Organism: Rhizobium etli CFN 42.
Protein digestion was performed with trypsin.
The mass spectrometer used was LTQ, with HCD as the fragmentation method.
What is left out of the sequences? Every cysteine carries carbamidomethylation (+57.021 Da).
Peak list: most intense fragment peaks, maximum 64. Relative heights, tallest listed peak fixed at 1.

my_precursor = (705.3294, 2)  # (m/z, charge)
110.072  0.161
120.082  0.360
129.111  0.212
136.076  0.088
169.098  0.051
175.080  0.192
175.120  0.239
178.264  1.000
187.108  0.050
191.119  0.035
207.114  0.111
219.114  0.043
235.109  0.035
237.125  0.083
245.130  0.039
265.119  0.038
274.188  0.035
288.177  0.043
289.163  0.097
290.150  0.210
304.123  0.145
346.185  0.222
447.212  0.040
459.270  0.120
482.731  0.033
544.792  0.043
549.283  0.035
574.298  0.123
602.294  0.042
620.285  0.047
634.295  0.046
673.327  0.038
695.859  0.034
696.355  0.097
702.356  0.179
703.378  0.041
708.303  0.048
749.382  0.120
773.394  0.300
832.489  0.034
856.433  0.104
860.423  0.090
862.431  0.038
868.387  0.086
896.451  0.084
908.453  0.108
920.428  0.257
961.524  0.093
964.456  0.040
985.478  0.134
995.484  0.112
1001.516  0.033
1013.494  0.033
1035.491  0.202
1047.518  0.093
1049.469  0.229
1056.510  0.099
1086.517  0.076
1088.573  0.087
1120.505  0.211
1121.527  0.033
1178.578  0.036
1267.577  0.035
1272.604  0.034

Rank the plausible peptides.
AAFAEM[+15.9949]AQDIGGGR, probability 0.99

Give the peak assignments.
120.082 (Imm-F) | 175.120 (y_1) | 289.163 (y_3) | 290.150 (b_3) | 346.185 (y_4) | 459.270 (y_5) | 574.298 (y_6) | 602.294 (y_12-CH4SO(2+)) | 634.295 (y_12(2+)) | 673.327 (prec-CH4SO(2+)) | 702.356 (y_7) | 708.303 (b_7) | 773.394 (y_8) | 856.433 (y_9-CH4SO) | 920.428 (y_9) | 985.478 (y_10-CH4SO) | 1049.469 (y_10) | 1056.510 (y_11-CH4SO) | 1120.505 (y_11) | 1267.577 (y_12)

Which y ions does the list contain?
y1, y3, y4, y5, y6, y7, y8, y9, y10, y11 and y12.

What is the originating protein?
Probable N-methylhydantoinase (ATP-hydrolyzing)/5-oxoprolinase protein (RHE_PE00300, Q2K0U1), residues 399 to 412.

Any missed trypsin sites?
Zero missed sites.